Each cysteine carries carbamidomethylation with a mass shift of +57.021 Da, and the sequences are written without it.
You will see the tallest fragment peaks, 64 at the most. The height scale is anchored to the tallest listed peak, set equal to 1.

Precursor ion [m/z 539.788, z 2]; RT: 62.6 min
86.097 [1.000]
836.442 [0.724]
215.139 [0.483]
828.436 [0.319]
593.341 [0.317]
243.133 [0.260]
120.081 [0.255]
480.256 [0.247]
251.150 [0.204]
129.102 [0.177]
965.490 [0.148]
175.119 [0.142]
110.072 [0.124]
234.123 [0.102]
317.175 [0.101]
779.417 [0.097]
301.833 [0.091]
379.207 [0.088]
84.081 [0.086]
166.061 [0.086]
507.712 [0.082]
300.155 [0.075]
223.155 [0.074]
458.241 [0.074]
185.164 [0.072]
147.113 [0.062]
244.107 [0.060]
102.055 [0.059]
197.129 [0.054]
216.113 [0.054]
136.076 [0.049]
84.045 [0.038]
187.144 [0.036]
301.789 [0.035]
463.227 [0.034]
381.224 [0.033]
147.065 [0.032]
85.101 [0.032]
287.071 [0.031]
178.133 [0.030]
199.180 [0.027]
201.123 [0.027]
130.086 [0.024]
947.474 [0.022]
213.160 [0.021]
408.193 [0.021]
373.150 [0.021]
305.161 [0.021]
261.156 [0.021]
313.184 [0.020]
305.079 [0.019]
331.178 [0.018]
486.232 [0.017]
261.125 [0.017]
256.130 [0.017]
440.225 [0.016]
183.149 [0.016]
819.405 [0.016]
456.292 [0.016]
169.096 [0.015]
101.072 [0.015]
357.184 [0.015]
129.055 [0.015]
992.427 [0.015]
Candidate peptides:
  LEGWLTGFR - 99%
Elemental formula: C51H75N13O13 | Theoretical neutral mass: 1077.5607 Da | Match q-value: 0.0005 | Organism: Sordaria macrospora | Observed mass: 1077.561 Da | Termini: one end was not made by the enzyme | Stretches of unproven order: G7-F8
What each peak is:
ion	m/z
y1	175.12
y3	379.21
y4	480.26
y5	593.34
y6	779.42
y7	836.44
y8	965.49
b2	243.13
b3	300.16
b4	486.23
y2-NH3	305.16
y4-NH3	463.23
y7-NH3	819.41
y8-H2O	947.47
a2	215.14
a4	458.24
int GW-CO	216.11
int GW	244.11
int EGW	373.15
immonium E-H2O	84.05
immonium L/I	86.10
immonium E	102.06
immonium F	120.08

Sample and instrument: The biological source of the sample is Sordaria macrospora. Sample conditions: strain: R19027 (wild type); genotype: wild type; genome: PRJNA391581; material: mycelium; time: 7 days; medium: BMM liquid medium; method: trypsin digestion, pH 8. Proteins were proteolysed with trypsin.